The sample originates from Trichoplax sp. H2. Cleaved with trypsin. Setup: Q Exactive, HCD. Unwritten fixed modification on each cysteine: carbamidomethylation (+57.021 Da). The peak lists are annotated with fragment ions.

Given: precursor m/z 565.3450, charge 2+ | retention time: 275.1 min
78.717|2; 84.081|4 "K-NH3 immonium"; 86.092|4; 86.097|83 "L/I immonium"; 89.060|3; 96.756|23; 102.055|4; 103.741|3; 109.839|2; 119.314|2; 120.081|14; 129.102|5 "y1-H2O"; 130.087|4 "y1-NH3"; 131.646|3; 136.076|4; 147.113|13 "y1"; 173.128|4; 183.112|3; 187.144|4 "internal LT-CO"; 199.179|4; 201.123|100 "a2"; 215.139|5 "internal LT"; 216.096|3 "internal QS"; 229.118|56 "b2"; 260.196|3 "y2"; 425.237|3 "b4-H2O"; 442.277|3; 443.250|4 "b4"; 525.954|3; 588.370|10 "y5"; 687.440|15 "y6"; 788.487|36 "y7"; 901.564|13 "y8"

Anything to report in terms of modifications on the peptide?
No, none to report.

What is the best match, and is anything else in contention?
DLLTVQSLIK (99%)

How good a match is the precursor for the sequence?
m/z (calc) = 565.3450; error = 0.0 ppm.